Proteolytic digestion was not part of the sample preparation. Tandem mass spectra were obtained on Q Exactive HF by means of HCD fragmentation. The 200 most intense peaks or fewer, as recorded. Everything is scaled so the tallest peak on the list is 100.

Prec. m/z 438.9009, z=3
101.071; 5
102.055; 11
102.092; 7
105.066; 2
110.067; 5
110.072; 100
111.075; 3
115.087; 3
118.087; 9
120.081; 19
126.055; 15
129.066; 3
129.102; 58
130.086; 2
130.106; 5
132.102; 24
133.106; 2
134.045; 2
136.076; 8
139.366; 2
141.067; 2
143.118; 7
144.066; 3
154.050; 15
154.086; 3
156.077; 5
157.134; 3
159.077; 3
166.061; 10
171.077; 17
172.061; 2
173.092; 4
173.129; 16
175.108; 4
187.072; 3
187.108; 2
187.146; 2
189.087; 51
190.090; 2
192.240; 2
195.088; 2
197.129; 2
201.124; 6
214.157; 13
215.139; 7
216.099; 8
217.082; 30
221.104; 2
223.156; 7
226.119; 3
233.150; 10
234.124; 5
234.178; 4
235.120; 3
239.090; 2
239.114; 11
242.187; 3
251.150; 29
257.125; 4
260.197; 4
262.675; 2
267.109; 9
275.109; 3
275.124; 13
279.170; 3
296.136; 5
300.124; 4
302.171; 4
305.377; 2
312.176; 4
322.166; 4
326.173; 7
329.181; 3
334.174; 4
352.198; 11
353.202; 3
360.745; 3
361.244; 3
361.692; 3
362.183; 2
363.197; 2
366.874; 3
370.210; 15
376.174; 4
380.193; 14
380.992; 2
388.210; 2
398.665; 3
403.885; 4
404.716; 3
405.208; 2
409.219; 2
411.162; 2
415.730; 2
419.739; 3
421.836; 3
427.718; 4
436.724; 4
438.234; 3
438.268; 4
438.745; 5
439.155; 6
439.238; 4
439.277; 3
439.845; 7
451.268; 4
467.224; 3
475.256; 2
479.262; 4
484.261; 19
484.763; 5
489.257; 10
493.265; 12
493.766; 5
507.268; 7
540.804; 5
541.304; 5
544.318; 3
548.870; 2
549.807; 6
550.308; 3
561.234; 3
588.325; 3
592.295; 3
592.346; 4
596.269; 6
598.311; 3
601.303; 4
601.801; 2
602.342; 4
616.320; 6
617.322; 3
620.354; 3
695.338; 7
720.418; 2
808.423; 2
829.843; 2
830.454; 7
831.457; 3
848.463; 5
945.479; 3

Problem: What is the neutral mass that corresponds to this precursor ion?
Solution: It is 1313.681 Da, since (m/z − 1.00728) × 3 gives that value.

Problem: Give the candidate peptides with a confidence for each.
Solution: SELHEVLHHTL (almost certain)

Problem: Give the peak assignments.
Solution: 102.055 [imm. E] | 110.072 [imm. H] | 111.075 [imm. H isotope] | 132.102 [y(1)] | 133.106 [y(1) isotope] | 189.087 [a(2)] | 190.090 [a(2) isotope] | 215.139 [y(2)-H2O] | 217.082 [b(2)] | 221.104 [internal HT-H2O] | 223.156 [internal LH-CO] | 233.150 [y(2)] | 239.114 [internal HT] | 251.150 [internal LH] | 267.109 [internal HE] | 275.124 [internal HH] | 302.171 [a(3)] | 329.181 [y(8)³⁺] | 352.198 [y(3)-H2O] | 353.202 [y(3)-H2O isotope] | 362.183 [internal ELH-H2O] | 366.874 [y(9)³⁺] | 370.210 [y(3)] | 376.174 [internal HHT] | 380.193 [internal ELH] | 388.210 [internal LHH] | 404.716 [b(7)²⁺] | 415.730 [y(7)-H2O²⁺] | 467.224 [b(4)] | 479.262 [internal LHEV] | 484.261 [y(8)-H2O²⁺] | 484.763 [y(8)-H2O²⁺ isotope] | 489.257 [y(4)-H2O] | 493.265 [y(8)²⁺] | 493.766 [y(8)²⁺ isotope] | 507.268 [y(4)] | 540.804 [y(9)-H2O²⁺] | 541.304 [y(9)-H2O²⁺ isotope] | 549.807 [y(9)²⁺] | 550.308 [y(9)²⁺ isotope] | 592.295 [b(10)²⁺] | 596.269 [b(5)] | 602.342 [y(5)-H2O] | 620.354 [y(5)] | 695.338 [b(6)] | 808.423 [b(7)] | 830.454 [y(7)-H2O] | 831.457 [y(7)-H2O isotope] | 848.463 [y(7)] | 945.479 [b(8)]